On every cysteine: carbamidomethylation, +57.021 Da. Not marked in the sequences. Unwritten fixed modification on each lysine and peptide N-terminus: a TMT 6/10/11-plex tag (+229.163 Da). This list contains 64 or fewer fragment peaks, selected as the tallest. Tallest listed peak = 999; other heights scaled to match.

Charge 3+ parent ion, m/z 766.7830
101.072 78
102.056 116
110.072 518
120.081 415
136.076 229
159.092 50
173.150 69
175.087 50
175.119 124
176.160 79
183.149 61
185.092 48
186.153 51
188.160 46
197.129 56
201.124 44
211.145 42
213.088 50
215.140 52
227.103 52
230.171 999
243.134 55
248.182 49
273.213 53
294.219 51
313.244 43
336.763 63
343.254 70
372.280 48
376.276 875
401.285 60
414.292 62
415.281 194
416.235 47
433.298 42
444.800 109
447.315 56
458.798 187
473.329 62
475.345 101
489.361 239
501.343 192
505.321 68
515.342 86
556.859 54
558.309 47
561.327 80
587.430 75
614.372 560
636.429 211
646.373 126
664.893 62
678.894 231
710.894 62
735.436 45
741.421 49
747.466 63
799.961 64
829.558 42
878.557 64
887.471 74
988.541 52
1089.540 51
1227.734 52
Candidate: KIESLM[Oxidation]DEIEFLK
Confidence in the match: confident
Modified residues: oxidation on M6 | Monoisotopic mass: 2297.3161 Da | Precursor error: +4.8 ppm | Bonds covered: 9 of 12 | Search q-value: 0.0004 | From protein: Peripherin (Prph, P15331) | Neutral mass: 2297.327 Da | Order not fixed by the main ion series: I2-E3, M6-D7, I9-E10
Annotated peaks:
  102.056 imm(E)
  120.081 imm(F)
  230.171 whole tag
  294.219 b1^2+
  376.276 y1
  415.281 b3^2+
  458.798 b4^2+
  489.361 y2
  515.342 b5^2+
  587.430 b1
  636.429 y3
  646.373 b7^2+
  710.894 b8^2+
  747.466 y4-18
  829.558 b3
  878.557 y5
  1227.734 b7-64

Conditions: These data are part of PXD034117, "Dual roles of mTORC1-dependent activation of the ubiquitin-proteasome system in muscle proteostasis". The sample was obtained from Mus musculus. Digestion of the proteins employed trypsin. The experiment used Q Exactive HF as its mass spectrometer.